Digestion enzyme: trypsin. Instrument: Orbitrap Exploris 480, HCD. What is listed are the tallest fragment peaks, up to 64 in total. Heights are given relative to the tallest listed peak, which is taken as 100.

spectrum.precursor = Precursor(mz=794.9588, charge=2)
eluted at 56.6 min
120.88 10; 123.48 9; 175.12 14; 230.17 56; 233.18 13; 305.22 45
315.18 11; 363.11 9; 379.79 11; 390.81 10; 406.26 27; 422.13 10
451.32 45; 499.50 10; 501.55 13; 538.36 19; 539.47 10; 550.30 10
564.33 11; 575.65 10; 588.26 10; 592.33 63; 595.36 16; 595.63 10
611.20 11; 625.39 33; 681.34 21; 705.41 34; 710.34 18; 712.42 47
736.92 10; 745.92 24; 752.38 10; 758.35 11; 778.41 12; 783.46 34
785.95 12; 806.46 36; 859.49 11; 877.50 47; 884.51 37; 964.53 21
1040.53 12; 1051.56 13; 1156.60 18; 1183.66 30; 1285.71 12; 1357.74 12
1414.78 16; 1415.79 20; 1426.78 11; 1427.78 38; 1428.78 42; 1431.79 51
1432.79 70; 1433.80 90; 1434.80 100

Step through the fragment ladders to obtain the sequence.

For precursor m/z 794.9588 and charge 2+: neutral mass 1587.903 Da.

y ions: C-terminus first, starting mass water plus a proton (19.018):
y1 451.32: +432.30 = K(+304.21)
y2 538.36: +87.04 = S
y3 625.39: +87.03 = S
y4 712.42: +87.03 = S
y5 783.46: +71.04 = A
y6 884.51: +101.05 = T
y(n) 1183.66: +299.15 = possibly L/I + W (order not shown)
What remains between the final y ion and the whole peptide (MH+)? 405.25 = T with the terminal +304.21

Stepping through the b ions from the N-terminus, beginning from a proton (1.007):
b1 406.26: +405.25 = T with the terminal +304.21
b(n) 592.33: +186.07 = possibly W, or A + D, or E + G (order not shown)
b(n) 705.41: +113.08 = L/I
b(n) 806.46: +101.05 = T
b(n) 877.50: +71.04 = A
b(n) 964.53: +87.03 = S
b(n) 1051.56: +87.03 = S
Last b ion to whole peptide (MH+, less water): 519.34 = possibly K(+304.21) + S (order not shown)

So far the sequence reads (tmtpro)-T<186.07>LTASSSK(tmtpro), with masses in place of the unread parts. Each L may be isoleucine.

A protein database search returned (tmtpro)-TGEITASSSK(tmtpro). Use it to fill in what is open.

186.07 Da is GE, whose residues add up to 186.064.
The whole peptide comes to 1587.896 Da, against 1587.903 measured.

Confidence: very high
Peaks accounted for: 305.22 -> cleaved tag | 406.26 -> b1 | 451.32 -> y1 | 538.36 -> y2 | 564.33 -> a3 | 592.33 -> b3 | 625.39 -> y3 | 705.41 -> b4 | 712.42 -> y4 | 783.46 -> y5 | 785.95 -> parent-H2O²⁺ | 806.46 -> b5 | 859.49 -> b6-H2O | 877.50 -> b6 | 884.51 -> y6 | 964.53 -> b7 | 1051.56 -> b8 | 1183.66 -> y9